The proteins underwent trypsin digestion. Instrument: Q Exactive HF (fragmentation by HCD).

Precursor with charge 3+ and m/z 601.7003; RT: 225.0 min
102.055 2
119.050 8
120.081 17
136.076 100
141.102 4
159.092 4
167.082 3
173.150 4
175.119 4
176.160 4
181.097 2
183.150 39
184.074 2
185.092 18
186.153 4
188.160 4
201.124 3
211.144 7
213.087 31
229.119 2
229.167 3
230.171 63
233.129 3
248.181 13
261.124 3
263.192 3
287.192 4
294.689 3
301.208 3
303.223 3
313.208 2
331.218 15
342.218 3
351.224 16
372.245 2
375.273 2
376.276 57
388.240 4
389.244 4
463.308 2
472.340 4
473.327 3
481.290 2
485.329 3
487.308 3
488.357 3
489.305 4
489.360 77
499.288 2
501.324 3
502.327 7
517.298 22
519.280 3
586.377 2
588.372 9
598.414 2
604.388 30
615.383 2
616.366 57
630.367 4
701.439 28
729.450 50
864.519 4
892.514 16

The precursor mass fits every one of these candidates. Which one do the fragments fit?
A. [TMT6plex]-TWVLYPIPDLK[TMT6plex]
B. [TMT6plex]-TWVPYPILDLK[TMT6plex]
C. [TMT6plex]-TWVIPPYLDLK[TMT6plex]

Final answer: A, [TMT6plex]-TWVLYPIPDLK[TMT6plex].

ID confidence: very strong, 99%
Fragment annotation:
- 136.076: imm. Y
- 159.092: imm. W
- 183.150: PI-CO internal
- 185.092: PD-CO internal
- 201.124: DL-CO internal
- 211.144: PI internal
- 213.087: PD internal
- 229.119: DL internal
- 230.171: tag ion
- 233.129: YP-CO internal
- 261.124: YP internal
- 303.223: a(1)
- 331.218: b(1)
- 342.218: y(4)-H2O²⁺
- 351.224: y(4)²⁺
- 376.276: y(1)
- 489.305: a(2)
- 489.360: y(2)
- 499.288: b(2)-H2O
- 517.298: b(2)
- 586.377: y(3)-H2O
- 588.372: a(3)
- 604.388: y(3)
- 616.366: b(3)
- 701.439: y(4)
- 729.450: b(4)
- 864.519: a(5)
- 892.514: b(5)